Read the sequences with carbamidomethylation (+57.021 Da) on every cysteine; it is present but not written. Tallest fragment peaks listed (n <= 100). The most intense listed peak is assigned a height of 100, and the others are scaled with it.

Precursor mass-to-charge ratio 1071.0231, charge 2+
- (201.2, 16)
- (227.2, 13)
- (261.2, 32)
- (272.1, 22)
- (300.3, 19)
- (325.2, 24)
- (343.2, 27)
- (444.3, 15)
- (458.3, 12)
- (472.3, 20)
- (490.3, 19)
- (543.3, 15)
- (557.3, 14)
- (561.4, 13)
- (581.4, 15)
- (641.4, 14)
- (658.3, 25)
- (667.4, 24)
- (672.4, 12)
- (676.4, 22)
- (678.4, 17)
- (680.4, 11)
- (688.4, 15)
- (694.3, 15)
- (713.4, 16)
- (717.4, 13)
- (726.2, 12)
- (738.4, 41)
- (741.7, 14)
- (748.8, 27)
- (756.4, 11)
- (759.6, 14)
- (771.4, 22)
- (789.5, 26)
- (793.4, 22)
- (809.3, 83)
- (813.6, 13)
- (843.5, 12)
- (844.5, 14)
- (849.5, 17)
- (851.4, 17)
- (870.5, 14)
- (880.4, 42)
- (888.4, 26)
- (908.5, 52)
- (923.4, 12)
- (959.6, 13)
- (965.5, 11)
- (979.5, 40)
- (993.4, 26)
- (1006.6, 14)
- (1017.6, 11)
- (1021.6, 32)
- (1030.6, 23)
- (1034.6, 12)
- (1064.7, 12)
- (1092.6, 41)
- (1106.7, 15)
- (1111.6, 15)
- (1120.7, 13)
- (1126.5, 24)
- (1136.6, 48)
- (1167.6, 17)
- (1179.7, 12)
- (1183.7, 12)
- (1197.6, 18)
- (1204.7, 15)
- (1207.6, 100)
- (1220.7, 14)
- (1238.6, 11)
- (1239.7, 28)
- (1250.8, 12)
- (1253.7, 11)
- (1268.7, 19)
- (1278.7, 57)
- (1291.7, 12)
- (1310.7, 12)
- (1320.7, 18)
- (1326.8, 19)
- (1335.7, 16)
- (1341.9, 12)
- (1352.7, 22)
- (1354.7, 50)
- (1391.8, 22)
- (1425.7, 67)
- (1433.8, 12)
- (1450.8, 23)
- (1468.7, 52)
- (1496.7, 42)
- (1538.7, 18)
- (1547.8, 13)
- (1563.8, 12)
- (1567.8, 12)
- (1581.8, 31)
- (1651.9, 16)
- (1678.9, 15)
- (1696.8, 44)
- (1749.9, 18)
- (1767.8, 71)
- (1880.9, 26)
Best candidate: unidentified
Measured neutral mass: 2140.032 Da

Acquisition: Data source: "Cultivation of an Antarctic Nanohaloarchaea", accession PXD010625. Conditions of this sample: run type: fraction series; organism: Candidatus Nanohaloarchaeum antarcticus with Halorubrum lacusprofundi (enrichment co-culture); material: cells (whole cell protein extract); extract: SDS-PAGE gel slice, in-gel trypsin digest; fraction: gel slice below 52 kDa. Protease used: trypsin. Mass spectrometer used: Orbitrap Fusion Lumos. Low-resolution MS/MS; allow 0.5 m/z on fragment masses.